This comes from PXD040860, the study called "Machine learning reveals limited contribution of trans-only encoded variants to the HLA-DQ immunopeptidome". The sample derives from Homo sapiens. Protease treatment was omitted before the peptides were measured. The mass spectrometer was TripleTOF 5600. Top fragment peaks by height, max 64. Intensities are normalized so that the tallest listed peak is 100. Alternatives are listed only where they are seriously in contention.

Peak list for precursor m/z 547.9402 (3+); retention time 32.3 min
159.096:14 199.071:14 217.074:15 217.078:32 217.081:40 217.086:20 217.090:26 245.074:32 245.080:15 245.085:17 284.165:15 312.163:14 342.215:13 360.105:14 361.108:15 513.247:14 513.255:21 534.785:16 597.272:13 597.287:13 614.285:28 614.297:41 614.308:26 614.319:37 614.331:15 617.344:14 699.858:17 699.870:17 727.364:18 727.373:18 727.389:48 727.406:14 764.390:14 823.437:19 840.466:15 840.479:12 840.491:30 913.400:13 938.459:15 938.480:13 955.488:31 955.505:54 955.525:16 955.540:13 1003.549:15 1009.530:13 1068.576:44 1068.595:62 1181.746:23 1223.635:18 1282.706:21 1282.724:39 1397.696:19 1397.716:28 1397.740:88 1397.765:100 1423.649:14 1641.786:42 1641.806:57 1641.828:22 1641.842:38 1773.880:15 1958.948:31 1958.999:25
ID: DEDTIIDIITHRSN
Reliability: near certain
Next best: none close
Theoretical neutral mass: 1640.8006 Da
Explained intensity: 32%
Backbone bonds with an ion: 8 of 13
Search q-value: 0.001
Protein: Annexin A6 (ANXA6, P08133)
Residues: 382-395
Identified fragments:
a2	217.081
b2	245.074
b3	360.105
y4	513.255
y9++	534.785
y5-NH3	597.272
y5	614.297
y6	727.389
y7-NH3	823.437
y7	840.466
y8-NH3	938.459
y8	955.488
y9	1068.576
y11	1282.706
y12	1397.740
parent	1641.806